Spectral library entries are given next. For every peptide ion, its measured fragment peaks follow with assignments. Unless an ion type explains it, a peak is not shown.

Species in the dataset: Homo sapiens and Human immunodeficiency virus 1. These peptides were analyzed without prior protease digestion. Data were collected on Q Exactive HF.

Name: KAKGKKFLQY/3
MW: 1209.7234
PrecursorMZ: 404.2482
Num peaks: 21
84.044 66 immonium Q-NH3
84.081 999 immonium K-NH3
86.096 271 immonium L/I
120.081 195 immonium F
136.075 754 immonium Y
182.081 683 y1
182.128 27 b2-H2O
183.112 59 b2-NH3
200.139 118 b2
292.128 64 y2-H2O
293.112 149 y2-NH3
497.788 30 y8-NH3(2+)
513.350 29 b5
866.474 28 y7-NH3
873.600 50 a8
884.568 187 b8-NH3
901.593 219 b8
1012.627 403 b9-NH3
1029.653 205 b9
1065.605 256 y9-NH3
1082.633 110 y9
Reliability: secure, 99%

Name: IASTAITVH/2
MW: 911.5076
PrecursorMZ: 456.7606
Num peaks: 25
72.081 158 immonium V
74.060 45 immonium T
86.096 999 immonium L/I
110.071 111 immonium H
156.076 212 y1
157.133 408 a2
173.128 25 internal-TV-CO
185.128 305 b2
201.123 16 internal-TV
215.139 13 internal-IT
242.113 35 internal-AST-H2O
255.144 60 y2
260.124 11 internal-AST
272.160 34 b3
355.196 10 b4-H2O
355.694 43 y7-H2O(2+)
356.192 64 y3
426.234 17 b5-H2O
469.276 48 y4
540.313 61 y5
623.349 28 y6-H2O
641.361 22 y6
728.392 57 y7
781.414 31 y8-H2O
799.429 15 y8
Reliability: secure, 99%

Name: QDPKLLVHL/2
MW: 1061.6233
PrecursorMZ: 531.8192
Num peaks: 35
84.081 85 immonium K-NH3
86.096 273 immonium L/I
101.071 32 a1
110.071 328 immonium H
132.102 32 y1
216.098 52 a2
226.081 198 b2-H2O
226.154 118 internal-PK
227.066 99 b2-NH3
237.134 33 internal-VH
244.092 126 b2
251.150 55 y2-H2O
269.160 320 y2
339.238 20 internal-PKL
350.218 17 y3-H2O
368.228 73 y3
452.322 26 internal-PKLL
454.338 16 internal-KLLV
463.302 23 y4-H2O
466.271 73 b8(2+)
481.312 62 y4
522.812 134 parent-H2O(2+)
551.390 126 internal-PKLLV
565.297 25 b5-NH3
594.396 132 y5
677.396 17 b6-H2O
678.377 22 b6-NH3
688.449 300 internal-PKLLVH
722.491 68 y6
776.464 48 b7-H2O
777.446 76 b7-NH3
794.476 31 b7
819.543 999 y7
913.523 230 b8-H2O
1062.628 88 parent
Reliability: secure, 99%